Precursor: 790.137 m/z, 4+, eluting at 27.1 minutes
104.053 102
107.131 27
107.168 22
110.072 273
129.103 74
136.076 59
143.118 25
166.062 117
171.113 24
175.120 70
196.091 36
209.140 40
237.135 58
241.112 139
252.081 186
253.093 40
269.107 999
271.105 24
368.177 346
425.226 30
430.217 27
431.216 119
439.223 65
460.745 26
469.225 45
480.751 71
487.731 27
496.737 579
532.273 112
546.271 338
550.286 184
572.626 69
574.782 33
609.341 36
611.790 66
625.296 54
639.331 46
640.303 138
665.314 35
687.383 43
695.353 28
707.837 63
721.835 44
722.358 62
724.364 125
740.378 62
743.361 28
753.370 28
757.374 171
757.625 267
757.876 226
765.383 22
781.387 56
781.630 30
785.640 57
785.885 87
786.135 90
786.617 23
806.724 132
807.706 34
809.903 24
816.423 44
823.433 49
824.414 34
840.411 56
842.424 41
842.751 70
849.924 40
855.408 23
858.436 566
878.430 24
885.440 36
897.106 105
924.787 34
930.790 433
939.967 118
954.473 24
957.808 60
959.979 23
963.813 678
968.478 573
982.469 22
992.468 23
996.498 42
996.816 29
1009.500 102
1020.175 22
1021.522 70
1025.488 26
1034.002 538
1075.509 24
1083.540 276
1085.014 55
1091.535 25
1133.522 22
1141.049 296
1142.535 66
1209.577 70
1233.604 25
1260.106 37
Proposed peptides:
1. MHVTGLTHDVMGYPTQRPDEVKDMMLR (99%)
Modifications: none
Formula: C134H217N39O41S4
Monoisotopic mass: 3156.4977 Da
Intensity explained: 81%
Protein match: Pyruvate ferredoxin oxidoreductase, alpha subunit, putative (DVU_1945, Q72AP7)
Position in protein: 234-260
Taxon: Nitratidesulfovibrio vulgaris
Neutral mass: 3156.519 Da
Order not fixed by the main ion series: G5-L6, T15-Q16, P18-D19, V21-K22, M24-L26
Assigned peaks: 104.05 is imm. M, 110.07 is imm. H, 136.08 is imm. Y, 143.12 is internal-GL-CO, 171.11 is internal-GL, 175.12 is y1, 209.14 is internal-HV-CO, 237.14 is internal-HV, 241.11 is a2, 253.09 is internal-HD, 269.11 is b2, 368.18 is b3, 430.22 is b8-H2O^2+, 439.22 is b8^2+, 469.23 is b4, 487.73 is b9-H2O^2+, 496.74 is b9^2+, 532.27 is y4-H2O, 546.27 is b10^2+, 550.29 is y4, 572.63 is y14^3+, 611.79 is b11^2+, 639.33 is b6, 640.30 is b12^2+, 665.31 is y5, 695.35 is y11^2+, 721.84 is b13^2+, 740.38 is b7, 757.37 is y26^4+, 757.63 is y26^4+ iso1, 757.88 is y26^4+ iso2, 785.64 is prec-H2O^4+, 785.89 is prec-NH3^4+, 786.14 is prec-NH3^4+ iso1, 806.72 is y20^3+, 809.90 is y13^2+, 840.41 is y21^3+, 849.92 is y14-NH3^2+, 858.44 is y14^2+, 897.11 is y23^3+, 930.79 is y24^3+, 939.97 is y15^2+, 963.81 is y25^3+, 968.48 is y16^2+, 992.47 is b9, 1009.50 is y26^3+, 1021.52 is y8, 1025.49 is y17-NH3^2+, 1034.00 is y17^2+, 1083.54 is y18^2+, 1091.54 is b10, 1133.52 is b20^2+, 1141.05 is y19^2+, 1209.58 is y20^2+, 1233.60 is y10, 1260.11 is y21^2+

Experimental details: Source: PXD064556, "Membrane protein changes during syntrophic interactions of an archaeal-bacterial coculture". The study's record names Nitratidesulfovibrio vulgaris str. Hildenborough and Methanococcus maripaludis S2. Sample conditions: material: whole cells; medium: CCMA medium, anaerobic, 37 °C; time: stationary phase. The proteins had been digested by trypsin. Acquisition details: instrument Orbitrap Exploris 480, fragmentation HCD.